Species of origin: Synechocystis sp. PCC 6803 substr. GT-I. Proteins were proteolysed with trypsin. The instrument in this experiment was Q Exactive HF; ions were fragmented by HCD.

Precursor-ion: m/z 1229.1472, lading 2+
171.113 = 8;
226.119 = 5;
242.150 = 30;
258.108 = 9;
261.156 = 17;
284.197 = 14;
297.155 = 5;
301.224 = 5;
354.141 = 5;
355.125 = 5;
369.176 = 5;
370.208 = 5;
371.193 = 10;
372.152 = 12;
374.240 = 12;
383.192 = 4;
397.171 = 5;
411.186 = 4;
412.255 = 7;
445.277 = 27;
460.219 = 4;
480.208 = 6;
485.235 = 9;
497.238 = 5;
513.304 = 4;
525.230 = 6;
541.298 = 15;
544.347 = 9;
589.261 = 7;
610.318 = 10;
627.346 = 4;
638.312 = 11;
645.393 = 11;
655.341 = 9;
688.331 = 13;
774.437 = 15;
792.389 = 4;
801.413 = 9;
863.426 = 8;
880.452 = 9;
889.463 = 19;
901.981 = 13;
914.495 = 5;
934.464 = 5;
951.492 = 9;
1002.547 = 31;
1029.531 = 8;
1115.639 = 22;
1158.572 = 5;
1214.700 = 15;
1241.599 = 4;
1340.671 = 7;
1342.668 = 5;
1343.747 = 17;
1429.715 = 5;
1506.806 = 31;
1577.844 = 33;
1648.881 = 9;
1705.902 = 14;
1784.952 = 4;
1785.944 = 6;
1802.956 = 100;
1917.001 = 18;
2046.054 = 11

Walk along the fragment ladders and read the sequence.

From precursor m/z 1229.1472 and charge 2+, the neutral mass comes to 2456.280 Da.

y ladder, starting at 19.018 for water plus a proton, read from the C-terminus:
y2 261.156: +242.138 = possibly E + L/I, or K + N (order not shown)
y3 374.240: +113.084 = L/I
y4 445.277: +71.037 = A
y5 544.347: +99.070 = V
y6 645.393: +101.046 = T
y7 774.437: +129.044 = E
y8 889.463: +115.026 = D
y9 1002.547: +113.084 = L/I
y10 1115.639: +113.092 = L/I
y11 1214.700: +99.061 = V
y12 1343.747: +129.047 = E
y13 1506.806: +163.059 = Y
y14 1577.844: +71.038 = A
y15 1648.881: +71.037 = A
y16 1705.902: +57.021 = G
y17 1802.956: +97.054 = P
y18 1917.001: +114.045 = N
y19 2046.054: +129.053 = E
Subtract the last y ion from the whole peptide (MH+): 411.23 = a gap, not read here

b ladder, read from the N-terminal end, beginning with a proton (1.007):
b2 171.113: +170.106 = possibly A + V, or G + L/I (order not shown)
b3 284.197: +113.084 = L/I
b4 412.255: +128.058 = Q
b5 541.298: +129.043 = E
b6 655.341: +114.043 = N
b(n) 880.452: +225.111 = possibly P + Q (order not shown)
b(n) 951.492: +71.040 = A
b(n) 1342.668: +391.176 = a gap, not read here

These steps get as far as [gap 170.106]LQENPGAAYEVLLDETVAL[gap 242.138], leaving the gaps open. Mass does not tell L from I, so L stands for either.

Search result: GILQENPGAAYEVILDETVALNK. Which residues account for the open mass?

The gap of 170.106 is GI, calculated 170.106.
The gap of 242.138 is NK, calculated 242.138.
Whole peptide: calculated 2456.280 Da, measured 2456.280.

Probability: 99%
Interpreted peaks: 171.113 (b2), 226.119 (int. PGA), 242.150 (int. LQ), 258.108 (int. QE), 261.156 (y2), 284.197 (b3), 297.155 (int. PGAA), 354.141 (int. QEN-H2O), 371.193 (int. LQE), 372.152 (int. QEN), 374.240 (y3), 412.255 (b4), 445.277 (y4), 460.219 (int. PGAAY), 485.235 (int. LQEN), 513.304 (a5), 541.298 (b5), 544.347 (y5), 589.261 (int. PGAAYE), 627.346 (a6), 638.312 (b6-NH3), 645.393 (y6), 655.341 (b6), 774.437 (y7), 792.389 (b8-NH3), 863.426 (b9-NH3), 880.452 (b9), 889.463 (y8), 901.981 (y17^2), 934.464 (b10-NH3), 951.492 (b10), 1002.547 (y9), 1115.639 (y10), 1214.700 (y11), 1342.668 (b13), 1343.747 (y12), 1506.806 (y13), 1577.844 (y14), 1648.881 (y15), 1705.902 (y16), 1784.952 (y17-H2O), 1785.944 (y17-NH3), 1802.956 (y17), 1917.001 (y18), 2046.054 (y19)